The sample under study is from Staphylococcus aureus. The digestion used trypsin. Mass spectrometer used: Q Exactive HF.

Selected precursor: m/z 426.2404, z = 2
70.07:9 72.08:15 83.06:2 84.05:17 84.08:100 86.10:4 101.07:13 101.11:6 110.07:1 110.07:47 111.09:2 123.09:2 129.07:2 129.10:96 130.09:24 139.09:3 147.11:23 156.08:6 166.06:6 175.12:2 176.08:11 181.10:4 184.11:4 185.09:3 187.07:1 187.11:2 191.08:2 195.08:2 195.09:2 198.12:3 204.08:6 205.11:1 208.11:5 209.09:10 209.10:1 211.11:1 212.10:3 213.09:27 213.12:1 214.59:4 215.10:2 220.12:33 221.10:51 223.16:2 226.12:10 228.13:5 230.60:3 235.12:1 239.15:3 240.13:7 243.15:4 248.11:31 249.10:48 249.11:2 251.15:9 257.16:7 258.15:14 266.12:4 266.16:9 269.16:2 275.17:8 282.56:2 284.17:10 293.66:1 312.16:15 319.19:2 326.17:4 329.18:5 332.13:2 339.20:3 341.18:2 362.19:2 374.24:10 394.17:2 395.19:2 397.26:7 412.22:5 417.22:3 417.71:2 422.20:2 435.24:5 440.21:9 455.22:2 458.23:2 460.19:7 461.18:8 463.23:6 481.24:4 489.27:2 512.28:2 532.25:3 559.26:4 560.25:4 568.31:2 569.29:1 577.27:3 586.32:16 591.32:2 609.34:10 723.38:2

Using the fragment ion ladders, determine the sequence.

Precursor m/z = 426.2404, charge = 2+, neutral mass = 850.466 Da.

The y series is read from the C-terminus and starts from water plus a proton (19.018):
y1 147.11: +128.09 = K
y2 284.17: +137.06 = H
y3 397.26: +113.09 = L/I
y4 512.28: +115.02 = D
y5 609.34: +97.06 = P
y6 723.38: +114.04 = N
MH+ exceeds the last y ion by 128.09, corresponding to K

We read the b series from the N-terminus, starting from a proton (1.007):
b2 243.15: +242.14 = tentatively E + L/I, or K + N, order unknown
b4 455.22: +212.07 = tentatively D + P, order unknown
b5 568.31: +113.09 = L/I
MH+ - H2O - last b ion: 265.15 = tentatively H + K, order unknown

Record: peptide KNPDLHK, matched; mass 850.466 Da, calculated. The masses do not tell L from I, so that choice is not read from the ladders.

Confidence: very strong
Matched peaks: Imm-P at 70.07, Imm-K-NH3 at 84.08, Imm-L/I at 86.10, a1 at 101.11, Imm-H at 110.07, y1-H2O at 129.10, y1-NH3 at 130.09, y1 at 147.11, b2-NH3 at 226.12, b2 at 243.15, y2-H2O at 266.16, y2 at 284.17, y6++ at 362.19, y3 at 397.26, b4 at 455.22, y4 at 512.28, b5 at 568.31, y5-H2O at 591.32, y5 at 609.34, y6 at 723.38